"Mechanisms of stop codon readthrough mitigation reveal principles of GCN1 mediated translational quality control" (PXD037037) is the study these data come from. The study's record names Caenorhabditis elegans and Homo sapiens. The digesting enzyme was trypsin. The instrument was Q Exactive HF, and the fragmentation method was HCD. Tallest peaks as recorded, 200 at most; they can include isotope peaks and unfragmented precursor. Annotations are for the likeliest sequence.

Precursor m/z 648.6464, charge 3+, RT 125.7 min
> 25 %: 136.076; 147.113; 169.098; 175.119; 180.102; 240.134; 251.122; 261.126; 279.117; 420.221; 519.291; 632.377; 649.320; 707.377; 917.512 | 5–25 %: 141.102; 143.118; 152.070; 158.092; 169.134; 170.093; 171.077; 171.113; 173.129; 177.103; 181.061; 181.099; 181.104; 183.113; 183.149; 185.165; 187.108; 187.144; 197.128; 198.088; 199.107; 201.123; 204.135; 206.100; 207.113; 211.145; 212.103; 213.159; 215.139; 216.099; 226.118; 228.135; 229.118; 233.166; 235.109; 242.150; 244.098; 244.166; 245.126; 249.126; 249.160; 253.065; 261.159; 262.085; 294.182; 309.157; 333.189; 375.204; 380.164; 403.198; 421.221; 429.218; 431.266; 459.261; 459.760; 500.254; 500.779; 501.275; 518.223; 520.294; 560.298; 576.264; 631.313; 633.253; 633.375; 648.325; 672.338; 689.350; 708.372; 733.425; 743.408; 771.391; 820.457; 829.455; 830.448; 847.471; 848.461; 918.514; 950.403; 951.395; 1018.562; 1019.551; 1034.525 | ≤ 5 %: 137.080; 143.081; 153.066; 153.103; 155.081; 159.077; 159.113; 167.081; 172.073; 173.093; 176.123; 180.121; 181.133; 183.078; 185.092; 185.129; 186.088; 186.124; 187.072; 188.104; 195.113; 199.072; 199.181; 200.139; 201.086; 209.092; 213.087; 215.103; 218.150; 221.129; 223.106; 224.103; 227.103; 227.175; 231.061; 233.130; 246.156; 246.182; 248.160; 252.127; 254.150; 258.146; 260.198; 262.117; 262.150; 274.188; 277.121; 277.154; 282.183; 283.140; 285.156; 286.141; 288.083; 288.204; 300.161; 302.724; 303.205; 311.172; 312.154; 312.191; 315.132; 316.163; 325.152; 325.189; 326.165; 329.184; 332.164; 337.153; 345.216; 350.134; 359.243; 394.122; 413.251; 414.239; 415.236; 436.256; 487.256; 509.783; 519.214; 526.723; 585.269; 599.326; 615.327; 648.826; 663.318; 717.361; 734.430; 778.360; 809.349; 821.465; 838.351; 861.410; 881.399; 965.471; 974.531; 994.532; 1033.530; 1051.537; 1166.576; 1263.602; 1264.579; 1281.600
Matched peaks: [(175.119, "y1 +R"), (262.150, "y2 +S"), (333.189, "y3 +A"), (420.221, "y4 +S"), (519.291, "y5 +V"), (632.377, "y6 +L"), (733.425, "y7 +T"), (847.471, "y8 +N"), (994.532, "y9 +F"), (1051.537, "y10 +G"), (1166.576, "y11 +D"), (1281.600, "y12 +D"), (261.126, "b2 +LM(ox)"), (429.218, "b4 +PA"), (500.254, "b5 +A"), (663.318, "b6 +Y"), (778.360, "b7 +D"), (950.403, "b9 +DG"), (158.092, "y1-NH3"), (245.126, "y2-NH3"), (316.163, "y3-NH3"), (403.198, "y4-NH3"), (829.455, "y8-H2O"), (830.448, "y8-NH3"), (415.236, "y8-H2O++"), (1033.530, "y10-H2O"), (1034.525, "y10-NH3"), (1263.602, "y12-H2O"), (1264.579, "y12-NH3"), (197.128, "b2-CH4SO"), (294.182, "b3-CH4SO"), (436.256, "b5-CH4SO"), (233.130, "a2"), (240.134, "int. PAA"), (258.146, "int. VSA"), (288.083, "int. DDG"), (311.172, "int. NTL-H2O"), (329.184, "int. NTL"), (350.134, "int. AYD"), (518.223, "int. PAAYD"), (633.253, "int. PAAYDD"), (136.076, "imm Y"), (137.080, "imm Y iso1"), (176.123, "y1 iso1"), (421.221, "y4 iso1"), (520.294, "y5 iso1"), (633.375, "y6 iso1"), (734.430, "y7 iso1")]
Peptide: LM(ox)PAAYDDGFNTLVSASR (prob. 0.99)
Precursor mass error: +4.1 ppm
Matched intensity: 30%
Cleavages seen: 15 of 17
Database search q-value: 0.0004
Protein match: Peroxidase skpo-1 (skpo-1, Q20616)
Position in protein: 168-185
Precursor neutral mass: 1942.917 Da
Residues the ladder does not order: L1-M2, P3-A4
Likely co-fragmented peptide: MFTPLFEQGVK, charge 2, m/z 648.84; its peaks: y1 147.113, y2 246.182, b2 279.117, y3 303.205, b3 380.164, y4 431.266, y6 707.377, y7 820.457, y8 917.512, y9 1018.562